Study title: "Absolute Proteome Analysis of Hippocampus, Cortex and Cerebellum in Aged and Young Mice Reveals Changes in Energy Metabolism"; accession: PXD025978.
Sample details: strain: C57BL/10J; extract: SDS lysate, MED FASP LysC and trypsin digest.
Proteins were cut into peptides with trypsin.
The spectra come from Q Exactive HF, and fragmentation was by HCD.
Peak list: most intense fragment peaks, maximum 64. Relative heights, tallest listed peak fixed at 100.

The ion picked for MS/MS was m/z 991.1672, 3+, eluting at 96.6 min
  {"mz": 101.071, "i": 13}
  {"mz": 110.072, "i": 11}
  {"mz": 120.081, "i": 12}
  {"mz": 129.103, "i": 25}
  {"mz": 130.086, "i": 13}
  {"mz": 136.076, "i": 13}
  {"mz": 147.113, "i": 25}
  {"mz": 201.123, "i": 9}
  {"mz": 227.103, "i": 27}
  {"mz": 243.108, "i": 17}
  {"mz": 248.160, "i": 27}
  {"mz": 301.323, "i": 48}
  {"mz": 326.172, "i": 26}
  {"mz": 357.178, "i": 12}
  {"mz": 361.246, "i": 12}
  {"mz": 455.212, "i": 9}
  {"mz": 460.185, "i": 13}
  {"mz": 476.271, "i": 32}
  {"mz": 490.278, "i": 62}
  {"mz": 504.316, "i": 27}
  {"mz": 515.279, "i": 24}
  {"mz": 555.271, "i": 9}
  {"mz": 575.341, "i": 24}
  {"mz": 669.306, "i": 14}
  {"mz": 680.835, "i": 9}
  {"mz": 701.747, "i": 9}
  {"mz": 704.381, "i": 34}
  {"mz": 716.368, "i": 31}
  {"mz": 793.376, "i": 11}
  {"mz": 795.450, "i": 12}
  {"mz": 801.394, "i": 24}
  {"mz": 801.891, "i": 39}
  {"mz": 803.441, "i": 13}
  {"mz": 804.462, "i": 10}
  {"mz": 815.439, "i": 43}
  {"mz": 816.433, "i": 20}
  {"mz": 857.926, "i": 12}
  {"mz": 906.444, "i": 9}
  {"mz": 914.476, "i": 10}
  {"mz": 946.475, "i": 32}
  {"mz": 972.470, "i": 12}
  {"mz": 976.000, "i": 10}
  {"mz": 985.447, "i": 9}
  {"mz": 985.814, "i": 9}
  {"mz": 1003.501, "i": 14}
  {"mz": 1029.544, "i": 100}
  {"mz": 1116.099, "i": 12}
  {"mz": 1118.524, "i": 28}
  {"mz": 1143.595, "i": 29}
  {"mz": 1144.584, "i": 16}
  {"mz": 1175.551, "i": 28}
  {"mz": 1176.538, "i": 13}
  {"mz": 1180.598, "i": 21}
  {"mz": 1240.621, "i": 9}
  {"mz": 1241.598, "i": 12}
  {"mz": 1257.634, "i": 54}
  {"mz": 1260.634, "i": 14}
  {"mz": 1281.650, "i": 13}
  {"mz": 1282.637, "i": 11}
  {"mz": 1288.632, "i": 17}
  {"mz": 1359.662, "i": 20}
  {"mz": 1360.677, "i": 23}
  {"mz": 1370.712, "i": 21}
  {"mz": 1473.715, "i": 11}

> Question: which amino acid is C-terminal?
Lysine, written K.

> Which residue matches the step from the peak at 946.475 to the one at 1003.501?
Gap 57.026: glycine (G), residue mass 57.021.

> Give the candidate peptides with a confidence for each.
1) GRYLPEVMGDGLANQINNPEVEVDITK, probability 99%

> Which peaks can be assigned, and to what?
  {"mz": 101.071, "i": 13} immonium Q
  {"mz": 110.072, "i": 11} none
  {"mz": 120.081, "i": 12} none
  {"mz": 129.103, "i": 25} y1-H2O
  {"mz": 130.086, "i": 13} y1-NH3
  {"mz": 136.076, "i": 13} immonium Y
  {"mz": 147.113, "i": 25} y1
  {"mz": 201.123, "i": 9} none
  {"mz": 227.103, "i": 27} int. PE
  {"mz": 243.108, "i": 17} int. NQ
  {"mz": 248.160, "i": 27} y2
  {"mz": 301.323, "i": 48} none
  {"mz": 326.172, "i": 26} int. PEV
  {"mz": 357.178, "i": 12} int. DGLA
  {"mz": 361.246, "i": 12} y3
  {"mz": 455.212, "i": 9} int. PEVE
  {"mz": 460.185, "i": 13} none
  {"mz": 476.271, "i": 32} y4
  {"mz": 490.278, "i": 62} b4
  {"mz": 504.316, "i": 27} none
  {"mz": 515.279, "i": 24} y9++
  {"mz": 555.271, "i": 9} none
  {"mz": 575.341, "i": 24} y5
  {"mz": 669.306, "i": 14} int. PEVEVD
  {"mz": 680.835, "i": 9} none
  {"mz": 701.747, "i": 9} none
  {"mz": 704.381, "i": 34} y6
  {"mz": 716.368, "i": 31} b6
  {"mz": 793.376, "i": 11} none
  {"mz": 795.450, "i": 12} none
  {"mz": 801.394, "i": 24} b15++
  {"mz": 801.891, "i": 39} b15++ 13C
  {"mz": 803.441, "i": 13} y7
  {"mz": 804.462, "i": 10} none
  {"mz": 815.439, "i": 43} b7
  {"mz": 816.433, "i": 20} none
  {"mz": 857.926, "i": 12} b16++
  {"mz": 906.444, "i": 9} b17-NH3++
  {"mz": 914.476, "i": 10} y8-H2O
  {"mz": 946.475, "i": 32} b8
  {"mz": 972.470, "i": 12} none
  {"mz": 976.000, "i": 10} y18-H2O++
  {"mz": 985.447, "i": 9} none
  {"mz": 985.814, "i": 9} none
  {"mz": 1003.501, "i": 14} b9
  {"mz": 1029.544, "i": 100} y9
  {"mz": 1116.099, "i": 12} none
  {"mz": 1118.524, "i": 28} b10
  {"mz": 1143.595, "i": 29} y10
  {"mz": 1144.584, "i": 16} none
  {"mz": 1175.551, "i": 28} b11
  {"mz": 1176.538, "i": 13} none
  {"mz": 1180.598, "i": 21} none
  {"mz": 1240.621, "i": 9} y11-NH3
  {"mz": 1241.598, "i": 12} y23++
  {"mz": 1257.634, "i": 54} y11
  {"mz": 1260.634, "i": 14} a12
  {"mz": 1281.650, "i": 13} none
  {"mz": 1282.637, "i": 11} none
  {"mz": 1288.632, "i": 17} b12
  {"mz": 1359.662, "i": 20} b13
  {"mz": 1360.677, "i": 23} b13 13C
  {"mz": 1370.712, "i": 21} y12
  {"mz": 1473.715, "i": 11} b14